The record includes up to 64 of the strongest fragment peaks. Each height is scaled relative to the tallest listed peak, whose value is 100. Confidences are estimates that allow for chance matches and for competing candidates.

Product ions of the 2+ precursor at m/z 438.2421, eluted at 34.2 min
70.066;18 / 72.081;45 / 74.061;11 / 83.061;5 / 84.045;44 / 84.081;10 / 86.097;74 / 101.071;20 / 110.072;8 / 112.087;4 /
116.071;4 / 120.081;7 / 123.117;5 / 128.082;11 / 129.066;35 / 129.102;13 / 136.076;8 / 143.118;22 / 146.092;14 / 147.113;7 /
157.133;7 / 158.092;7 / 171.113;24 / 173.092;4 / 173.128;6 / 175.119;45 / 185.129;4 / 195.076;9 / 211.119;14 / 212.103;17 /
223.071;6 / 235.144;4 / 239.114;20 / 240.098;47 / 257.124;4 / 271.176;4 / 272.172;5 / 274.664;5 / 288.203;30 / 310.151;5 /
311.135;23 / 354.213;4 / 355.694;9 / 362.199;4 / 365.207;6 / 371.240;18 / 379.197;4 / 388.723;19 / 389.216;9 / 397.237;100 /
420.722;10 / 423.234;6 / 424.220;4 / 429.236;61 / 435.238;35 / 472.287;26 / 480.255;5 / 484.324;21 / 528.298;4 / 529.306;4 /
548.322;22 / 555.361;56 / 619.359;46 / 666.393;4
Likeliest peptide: QQIM(+15.99)ALR (confidence 0.55); alternatively QVVNM(+15.99)IR (confidence 0.25)
Assigned peaks for the leading candidate: 86.10 -> imm. L/I, 429.24 -> parent-18^2, 555.36 -> y5-64, 240.10 -> b2-17, 619.36 -> y5, 175.12 -> y1, 84.05 -> imm. Q-17, 288.20 -> y2, 239.11 -> b2-18, 101.07 -> a1, 158.09 -> y1-17, 112.09 -> imm. R-17, 271.18 -> y2-17, 257.12 -> b2

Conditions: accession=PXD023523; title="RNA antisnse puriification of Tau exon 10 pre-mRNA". organism=Homo sapiens. Sample details: strain: SH-SY5Y; material: cells; genotype: stably expressing Tau minigene; treatment: GAPDH mRNA probe pull-down (control); extract: RNA antisense purification after UV crosslinking. The digesting enzyme was trypsin. Which instrument and fragmentation? Q Exactive HF and HCD.